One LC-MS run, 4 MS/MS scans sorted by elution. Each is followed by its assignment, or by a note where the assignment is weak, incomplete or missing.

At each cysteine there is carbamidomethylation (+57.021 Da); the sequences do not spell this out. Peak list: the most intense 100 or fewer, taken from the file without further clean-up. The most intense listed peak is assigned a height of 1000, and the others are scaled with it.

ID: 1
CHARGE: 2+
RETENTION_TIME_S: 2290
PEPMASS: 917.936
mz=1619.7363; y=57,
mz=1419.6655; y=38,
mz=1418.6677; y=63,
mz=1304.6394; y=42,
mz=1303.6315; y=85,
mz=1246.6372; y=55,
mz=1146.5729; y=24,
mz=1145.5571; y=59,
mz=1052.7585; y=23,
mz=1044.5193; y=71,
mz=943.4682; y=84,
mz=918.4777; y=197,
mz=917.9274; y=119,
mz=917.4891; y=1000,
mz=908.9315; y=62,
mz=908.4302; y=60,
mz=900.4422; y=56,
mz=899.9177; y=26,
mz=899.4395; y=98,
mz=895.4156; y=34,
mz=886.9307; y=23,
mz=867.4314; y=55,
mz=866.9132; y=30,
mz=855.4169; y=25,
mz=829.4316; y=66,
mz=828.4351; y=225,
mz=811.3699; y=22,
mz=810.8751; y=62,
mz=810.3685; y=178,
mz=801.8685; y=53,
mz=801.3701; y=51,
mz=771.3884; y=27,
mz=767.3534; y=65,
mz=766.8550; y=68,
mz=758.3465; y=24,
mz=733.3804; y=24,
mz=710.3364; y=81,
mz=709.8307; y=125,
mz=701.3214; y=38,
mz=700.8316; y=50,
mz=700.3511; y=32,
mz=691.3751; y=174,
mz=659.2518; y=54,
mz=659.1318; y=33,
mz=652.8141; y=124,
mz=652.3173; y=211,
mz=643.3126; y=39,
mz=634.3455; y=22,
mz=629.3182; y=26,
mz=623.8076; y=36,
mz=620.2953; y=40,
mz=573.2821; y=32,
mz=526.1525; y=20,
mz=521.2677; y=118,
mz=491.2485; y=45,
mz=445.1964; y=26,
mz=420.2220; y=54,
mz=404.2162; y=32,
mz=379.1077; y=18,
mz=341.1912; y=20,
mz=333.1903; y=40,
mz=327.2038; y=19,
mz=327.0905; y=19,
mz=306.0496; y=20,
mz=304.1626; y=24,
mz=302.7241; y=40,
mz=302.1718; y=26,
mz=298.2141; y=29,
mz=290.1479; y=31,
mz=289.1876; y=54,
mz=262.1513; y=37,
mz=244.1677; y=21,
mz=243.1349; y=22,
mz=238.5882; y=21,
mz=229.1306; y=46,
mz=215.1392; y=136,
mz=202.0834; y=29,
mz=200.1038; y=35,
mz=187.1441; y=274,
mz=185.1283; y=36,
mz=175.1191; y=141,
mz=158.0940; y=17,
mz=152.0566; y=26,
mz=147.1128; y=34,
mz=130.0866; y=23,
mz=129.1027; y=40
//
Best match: TLSNN(deam)GTTTDHGITSASR via the M+1 peak - probable
Monoisotopic mass: 1832.8500 Da; Source protein: Remorin_C domain-containing protein (hpo-32, P91017); Residues: 188-205; Measured neutral mass: 1833.857 Da (M+1 peak)
Fragment assignments:
158.0940,y1-NH3
175.1191,y1
187.1441,a2
202.0834,internal-SN
215.1392,b2
262.1513,y2
302.1718,b3
333.1903,y3
420.2220,y4
521.2677,y5
573.2821,y11 2+
623.8076,y12 2+
634.3455,y6
643.3126,y13-H2O 2+
652.3173,y13 2+
652.8141,y13 2+ isotope
691.3751,y7
700.8316,y14-H2O 2+
701.3214,y14-NH3 2+
709.8307,y14 2+
710.3364,y14 2+ isotope
758.3465,y15-NH3 2+
766.8550,y15 2+
767.3534,y15 2+ isotope
801.3701,y16-H2O 2+
801.8685,y16-H2O 2+ isotope
810.3685,y16 2+
810.8751,y16 2+ isotope
811.3699,y16 2+ 2nd isotope
828.4351,y8
829.4316,y8 isotope
866.9132,y17 2+
908.4302,precursor-H2O 2+
908.9315,precursor-H2O 2+ isotope
943.4682,y9
1044.5193,y10
1145.5571,y11
1303.6315,y13
1304.6394,y13 isotope
1418.6677,y14
1419.6655,y14 isotope
1619.7363,y16

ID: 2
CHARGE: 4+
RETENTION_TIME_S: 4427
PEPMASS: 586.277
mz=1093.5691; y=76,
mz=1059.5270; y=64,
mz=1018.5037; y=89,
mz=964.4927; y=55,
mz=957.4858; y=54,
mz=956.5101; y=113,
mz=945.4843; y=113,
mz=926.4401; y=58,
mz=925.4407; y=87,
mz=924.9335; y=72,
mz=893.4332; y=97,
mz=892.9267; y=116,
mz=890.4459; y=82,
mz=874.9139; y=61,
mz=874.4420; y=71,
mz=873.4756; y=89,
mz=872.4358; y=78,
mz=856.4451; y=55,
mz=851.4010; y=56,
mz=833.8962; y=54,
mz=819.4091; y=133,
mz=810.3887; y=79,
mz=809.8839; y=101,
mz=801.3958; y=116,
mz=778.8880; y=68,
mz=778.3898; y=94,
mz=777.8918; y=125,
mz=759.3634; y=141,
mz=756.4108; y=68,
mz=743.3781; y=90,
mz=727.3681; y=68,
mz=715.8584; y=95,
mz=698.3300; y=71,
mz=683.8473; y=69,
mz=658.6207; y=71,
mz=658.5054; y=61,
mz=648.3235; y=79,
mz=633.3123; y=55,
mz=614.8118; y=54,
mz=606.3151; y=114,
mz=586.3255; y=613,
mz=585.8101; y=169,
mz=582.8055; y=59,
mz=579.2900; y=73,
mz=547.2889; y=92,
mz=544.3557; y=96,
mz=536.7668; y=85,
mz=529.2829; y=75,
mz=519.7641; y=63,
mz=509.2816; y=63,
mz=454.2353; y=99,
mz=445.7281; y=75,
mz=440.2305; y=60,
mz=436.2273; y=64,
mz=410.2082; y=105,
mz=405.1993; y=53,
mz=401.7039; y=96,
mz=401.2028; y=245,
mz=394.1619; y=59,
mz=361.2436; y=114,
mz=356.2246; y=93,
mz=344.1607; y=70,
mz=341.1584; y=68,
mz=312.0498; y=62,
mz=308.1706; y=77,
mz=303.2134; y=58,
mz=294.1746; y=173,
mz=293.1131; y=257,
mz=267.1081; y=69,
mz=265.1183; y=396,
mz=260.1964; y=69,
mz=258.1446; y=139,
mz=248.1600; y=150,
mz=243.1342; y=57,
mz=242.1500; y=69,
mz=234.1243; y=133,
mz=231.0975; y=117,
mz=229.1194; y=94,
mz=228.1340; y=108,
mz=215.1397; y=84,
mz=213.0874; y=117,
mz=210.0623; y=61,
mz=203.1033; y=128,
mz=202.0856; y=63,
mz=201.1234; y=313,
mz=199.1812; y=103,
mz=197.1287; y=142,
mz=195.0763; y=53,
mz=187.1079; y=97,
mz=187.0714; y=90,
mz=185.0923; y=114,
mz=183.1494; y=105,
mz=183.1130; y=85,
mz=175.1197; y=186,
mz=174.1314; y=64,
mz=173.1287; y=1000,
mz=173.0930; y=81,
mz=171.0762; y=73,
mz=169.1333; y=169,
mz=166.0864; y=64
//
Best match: TVYETETSAMAHM(ox)DVDQIRK via the M+1 peak - probable or TVYETETSAMAH(ox)MDVDQIRK via the M+1 peak - outside chance
The peaks do not settle the modification site.
Monoisotopic mass: 2340.0726 Da; Source protein: Trans-sialidase (unc-44, Q17489); Residues: 228-247; Measured neutral mass: 2341.079 Da (M+1 peak)
Fragment assignments, taking the likeliest candidate:
173.1287,a2
174.1314,a2 isotope
183.1130,b2-H2O
201.1234,b2
303.2134,y2
394.1619,internal-YET
410.2082,y10 3+
544.3557,y4
547.2889,y9-CH4SO 2+
579.2900,y9 2+
582.8055,y10-CH4SO 2+
614.8118,y10 2+
727.3681,y13-CH4SO 2+
759.3634,y13 2+
777.8918,y14-CH4SO 2+
778.3898,y14-CH4SO 2+ isotope
778.8880,y14-CH4SO 2+ 2nd isotope
809.8839,y14 2+
810.3887,y14 2+ isotope
856.4451,y7-NH3
873.4756,y7
924.9335,y16 2+
925.4407,y16 2+ isotope
956.5101,y8-CH4SO
1093.5691,y9-CH4SO

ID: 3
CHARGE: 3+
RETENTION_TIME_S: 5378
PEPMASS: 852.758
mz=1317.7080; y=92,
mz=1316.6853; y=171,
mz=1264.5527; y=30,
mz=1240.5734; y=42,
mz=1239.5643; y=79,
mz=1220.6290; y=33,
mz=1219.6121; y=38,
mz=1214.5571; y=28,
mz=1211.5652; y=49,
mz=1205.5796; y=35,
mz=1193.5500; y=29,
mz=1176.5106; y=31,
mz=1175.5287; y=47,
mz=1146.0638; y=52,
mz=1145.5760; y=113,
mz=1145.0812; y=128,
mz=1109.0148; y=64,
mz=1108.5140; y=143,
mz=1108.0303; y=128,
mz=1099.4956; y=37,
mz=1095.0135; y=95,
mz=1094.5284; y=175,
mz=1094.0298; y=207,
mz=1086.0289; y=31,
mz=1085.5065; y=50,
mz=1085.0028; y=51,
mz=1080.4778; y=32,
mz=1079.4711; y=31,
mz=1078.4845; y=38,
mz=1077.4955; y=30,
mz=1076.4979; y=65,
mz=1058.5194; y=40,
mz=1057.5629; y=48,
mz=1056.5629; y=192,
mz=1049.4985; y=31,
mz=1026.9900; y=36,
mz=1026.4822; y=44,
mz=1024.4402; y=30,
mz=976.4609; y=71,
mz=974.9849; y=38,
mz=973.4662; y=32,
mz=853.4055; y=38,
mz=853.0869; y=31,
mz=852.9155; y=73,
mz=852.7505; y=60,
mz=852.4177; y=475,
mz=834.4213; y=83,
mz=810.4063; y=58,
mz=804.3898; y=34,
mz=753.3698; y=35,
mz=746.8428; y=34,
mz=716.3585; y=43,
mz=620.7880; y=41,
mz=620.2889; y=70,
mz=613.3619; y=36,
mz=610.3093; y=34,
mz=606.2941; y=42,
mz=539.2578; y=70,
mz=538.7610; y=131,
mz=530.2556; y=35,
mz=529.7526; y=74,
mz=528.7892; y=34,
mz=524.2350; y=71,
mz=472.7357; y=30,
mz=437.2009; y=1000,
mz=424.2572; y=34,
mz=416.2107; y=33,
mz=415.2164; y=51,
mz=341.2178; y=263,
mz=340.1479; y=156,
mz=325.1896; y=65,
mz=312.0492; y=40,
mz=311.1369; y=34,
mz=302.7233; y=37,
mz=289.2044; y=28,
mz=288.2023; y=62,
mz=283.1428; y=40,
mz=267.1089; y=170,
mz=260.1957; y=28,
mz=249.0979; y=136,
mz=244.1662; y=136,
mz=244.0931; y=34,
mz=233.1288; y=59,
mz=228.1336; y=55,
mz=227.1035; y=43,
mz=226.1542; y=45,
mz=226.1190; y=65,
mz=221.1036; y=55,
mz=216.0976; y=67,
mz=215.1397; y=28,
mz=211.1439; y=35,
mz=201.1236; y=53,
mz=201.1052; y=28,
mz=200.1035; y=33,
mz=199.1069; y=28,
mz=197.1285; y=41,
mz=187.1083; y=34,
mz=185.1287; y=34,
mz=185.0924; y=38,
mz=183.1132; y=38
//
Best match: EHPDRDLVNYPYPARPMYPPK via the M+1 peak - secure
Monoisotopic mass: 2554.2427 Da; Source protein: ATP synthase F(0) complex subunit B2, mitochondrial (asb-2, Q19126); Residues: 86-106; Measured neutral mass: 2555.252 Da (M+1 peak)
Fragment assignments:
226.1542,y2-H2O
244.1662,y2
249.0979,b2-H2O
267.1089,b2
341.2178,y3
472.7357,b8-H2O 2+
528.7892,y9 2+
529.7526,b9-H2O 2+
530.2556,b9-H2O 2+ isotope
538.7610,b9 2+
539.2578,b9 2+ isotope
610.3093,y10 2+
620.2889,b10 2+
620.7880,b10 2+ isotope
716.3585,internal-PARPMY
852.4177,precursor 3+
852.7505,precursor 3+ isotope
853.0869,precursor 3+ 2nd isotope
1026.4822,b17 2+
1026.9900,b17 2+ isotope
1056.5629,y9
1057.5629,y9 isotope
1058.5194,b9-H2O
1076.4979,b9
1077.4955,b9 isotope
1099.4956,b18-NH3 2+
1108.0303,b18 2+
1145.0812,y19 2+
1145.5760,y19 2+ isotope
1219.6121,y10
1239.5643,b10
1240.5734,b10 isotope
1316.6853,y11

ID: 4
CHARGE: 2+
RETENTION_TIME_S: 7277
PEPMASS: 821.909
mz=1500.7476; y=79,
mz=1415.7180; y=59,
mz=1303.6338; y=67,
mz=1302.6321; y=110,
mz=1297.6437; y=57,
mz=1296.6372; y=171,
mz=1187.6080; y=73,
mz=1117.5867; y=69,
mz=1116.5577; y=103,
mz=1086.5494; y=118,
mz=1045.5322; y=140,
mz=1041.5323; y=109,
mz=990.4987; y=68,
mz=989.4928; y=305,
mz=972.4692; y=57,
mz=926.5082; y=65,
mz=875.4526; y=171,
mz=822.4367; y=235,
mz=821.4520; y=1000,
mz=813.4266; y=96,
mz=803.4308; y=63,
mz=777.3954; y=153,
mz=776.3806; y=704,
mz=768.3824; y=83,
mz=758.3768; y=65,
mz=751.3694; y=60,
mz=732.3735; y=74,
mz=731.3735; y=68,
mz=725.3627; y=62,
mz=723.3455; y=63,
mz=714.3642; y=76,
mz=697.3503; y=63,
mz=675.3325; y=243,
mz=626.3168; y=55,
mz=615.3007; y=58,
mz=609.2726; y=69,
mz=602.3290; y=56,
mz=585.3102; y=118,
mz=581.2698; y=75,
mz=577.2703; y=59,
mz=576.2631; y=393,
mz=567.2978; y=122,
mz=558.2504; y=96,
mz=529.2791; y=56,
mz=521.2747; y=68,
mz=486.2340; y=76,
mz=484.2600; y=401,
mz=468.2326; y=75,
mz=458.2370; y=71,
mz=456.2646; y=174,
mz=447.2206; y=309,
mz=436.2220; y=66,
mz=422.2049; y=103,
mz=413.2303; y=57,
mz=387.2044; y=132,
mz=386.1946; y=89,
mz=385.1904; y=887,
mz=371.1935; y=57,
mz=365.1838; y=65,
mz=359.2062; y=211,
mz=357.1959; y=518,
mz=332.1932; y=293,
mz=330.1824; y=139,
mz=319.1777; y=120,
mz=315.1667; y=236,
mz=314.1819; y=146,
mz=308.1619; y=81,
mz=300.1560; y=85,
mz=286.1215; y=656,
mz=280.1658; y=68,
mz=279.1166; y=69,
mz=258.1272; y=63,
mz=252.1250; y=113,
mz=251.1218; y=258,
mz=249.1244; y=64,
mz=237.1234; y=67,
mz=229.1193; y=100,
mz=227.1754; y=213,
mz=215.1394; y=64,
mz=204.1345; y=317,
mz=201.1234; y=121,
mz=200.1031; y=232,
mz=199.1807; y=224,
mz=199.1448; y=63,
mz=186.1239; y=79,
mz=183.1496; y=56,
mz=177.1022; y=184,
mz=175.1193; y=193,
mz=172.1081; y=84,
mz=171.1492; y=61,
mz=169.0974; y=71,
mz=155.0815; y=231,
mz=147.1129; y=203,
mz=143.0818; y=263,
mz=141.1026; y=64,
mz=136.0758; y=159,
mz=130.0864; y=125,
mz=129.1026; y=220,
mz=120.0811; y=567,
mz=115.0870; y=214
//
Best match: AAGFN(-nh3)LPNVTVEDQGK - favoured
Measured neutral mass: 1641.803 Da
Fragment assignments:
115.0870,a2
120.0811,F immonium
129.1026,y1-H2O
130.0864,y1-NH3
143.0818,b2
147.1129,y1
172.1081,a3
186.1239,y2-H2O
200.1031,b3
204.1345,y2
308.1619,internal-N(-nh3)LP
314.1819,y3-H2O
315.1667,y3-NH3
332.1932,y3
422.2049,internal-N(-nh3)LPN
447.2206,y4
558.2504,y5-H2O
576.2631,y5
577.2703,y5 isotope
675.3325,y6
758.3768,y7-H2O
776.3806,y7
875.4526,y8
972.4692,y9-NH3
989.4928,y9
990.4987,y9 isotope
1086.5494,y10
1296.6372,y12
1297.6437,y12 isotope
1500.7476,y14

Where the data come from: Species listed for the study: Caenorhabditis elegans and Homo sapiens. Protein cleavage by trypsin. Measured on Q Exactive HF (HCD).